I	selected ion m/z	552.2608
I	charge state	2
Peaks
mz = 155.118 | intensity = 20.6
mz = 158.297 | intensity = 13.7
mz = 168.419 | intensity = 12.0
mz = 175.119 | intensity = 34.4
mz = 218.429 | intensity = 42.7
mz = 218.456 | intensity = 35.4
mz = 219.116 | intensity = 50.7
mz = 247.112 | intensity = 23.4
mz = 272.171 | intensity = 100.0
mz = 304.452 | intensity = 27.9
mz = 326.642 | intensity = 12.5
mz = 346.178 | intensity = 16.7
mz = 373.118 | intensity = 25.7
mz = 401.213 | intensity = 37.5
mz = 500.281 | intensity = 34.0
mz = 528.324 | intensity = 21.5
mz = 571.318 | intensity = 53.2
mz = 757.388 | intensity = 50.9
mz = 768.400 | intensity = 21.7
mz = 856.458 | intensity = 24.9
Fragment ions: [(175.12, "y1"), (272.17, "y2"), (401.21, "y3"), (500.28, "y4"), (571.32, "y5"), (768.40, "y7-CH4SO")]
Match: AAENM(ox)AVEPR (99%)
Chemical formula: C44H74N14O17S
Matched intensity: 43%
Bond coverage: 5 of 9
Protein match: SH3 and multiple ankyrin repeat domains protein 2 (SHANK2, Q9UPX8)
Residues: 784-793
Order taken from the database: A1-M5

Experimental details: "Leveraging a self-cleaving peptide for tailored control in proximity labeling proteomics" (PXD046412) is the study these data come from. This sample is of Homo sapiens origin. The study tests a T2A self-cleaving peptide and a non-cleavable mutant as matched controls for TurboID proximity labeling, so that the protein of interest is present in both experimental and control setups. It is applied to find interactors of the glucocorticoid receptor and the SARS-CoV-2 nucleocapsid and NSP7 proteins in doxycycline-inducible human cells. Sample conditions: material: cells; extract: streptavidin pull-down of biotinylated proteins. The protease used was trypsin. Note that the instrument was Q Exactive HF. Multiply charged fragments may be listed at their singly charged m/z, since the data were charge-deconvoluted.